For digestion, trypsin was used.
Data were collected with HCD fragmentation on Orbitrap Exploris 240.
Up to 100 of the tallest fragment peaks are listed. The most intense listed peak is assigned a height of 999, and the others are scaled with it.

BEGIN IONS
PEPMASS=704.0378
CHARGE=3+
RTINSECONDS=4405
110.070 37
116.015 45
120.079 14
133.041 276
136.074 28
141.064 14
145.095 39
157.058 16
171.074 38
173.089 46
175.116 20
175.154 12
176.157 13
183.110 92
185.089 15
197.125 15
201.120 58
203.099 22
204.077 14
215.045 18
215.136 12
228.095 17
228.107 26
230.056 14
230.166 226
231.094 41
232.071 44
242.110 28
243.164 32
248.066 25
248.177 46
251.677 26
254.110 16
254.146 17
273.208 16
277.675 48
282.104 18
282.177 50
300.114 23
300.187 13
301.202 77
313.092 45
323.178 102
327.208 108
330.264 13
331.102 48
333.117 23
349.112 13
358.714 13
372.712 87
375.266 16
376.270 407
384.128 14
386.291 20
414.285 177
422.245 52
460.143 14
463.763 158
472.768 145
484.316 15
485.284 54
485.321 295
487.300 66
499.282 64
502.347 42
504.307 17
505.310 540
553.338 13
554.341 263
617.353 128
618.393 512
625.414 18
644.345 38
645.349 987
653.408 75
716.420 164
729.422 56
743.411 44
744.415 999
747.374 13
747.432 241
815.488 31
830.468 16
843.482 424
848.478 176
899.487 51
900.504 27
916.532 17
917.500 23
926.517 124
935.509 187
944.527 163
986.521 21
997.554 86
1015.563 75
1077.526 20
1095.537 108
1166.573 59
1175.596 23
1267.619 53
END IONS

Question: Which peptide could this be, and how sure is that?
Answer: [TMT6plex]-AIAC[Carbamidomethyl]VVTAC[Carbamidomethyl]STELEK[TMT6plex] (almost certain)

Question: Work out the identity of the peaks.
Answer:
  133.04 immonium C(cam)
  145.10 internal TA-CO
  173.09 internal TA
  183.11 internal VT-H2O
  201.12 internal VT
  203.10 internal TE-CO
  204.08 internal AC[Carbamidomethyl]-CO
  230.06 internal C[Carbamidomethyl]S-H2O
  230.17 intact tag
  231.09 internal TE
  232.07 internal AC[Carbamidomethyl]
  248.07 internal C[Carbamidomethyl]S
  273.21 a1
  282.18 internal VVT-H2O
  300.19 internal VVT
  301.20 b1
  331.10 internal C[Carbamidomethyl]ST-H2O
  333.12 internal TAC[Carbamidomethyl]
  349.11 internal C[Carbamidomethyl]ST
  376.27 y1
  386.29 a2
  414.29 b2
  485.32 b3
  487.30 y2-H2O
  505.31 y2
  617.35 a4
  618.39 y3
  645.35 b4
  716.42 a5
  729.42 y4-H2O
  744.42 b5
  747.43 y4
  815.49 a6
  830.47 y5-H2O
  843.48 b6
  848.48 y5
  916.53 a7
  917.50 y6-H2O
  926.52 b7-H2O
  935.51 y6
  944.53 b7
  997.55 b8-H2O
  1015.56 b8
  1077.53 y7-H2O
  1095.54 y7
  1166.57 y8
  1175.60 b9
  1267.62 y9

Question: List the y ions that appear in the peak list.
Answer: y1, y2, y3, y4, y5, y6, y7, y8 and y9.

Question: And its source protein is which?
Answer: Proteasome adapter and scaffold protein ECM29 (Ecpas, Q6PDI5), residues 1586 to 1600.

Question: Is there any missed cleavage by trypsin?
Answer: It has none.

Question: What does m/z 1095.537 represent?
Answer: The peak at m/z 1095.537 belongs to y7, i.e. the last 7 residues (CSTELEK), charge 1+.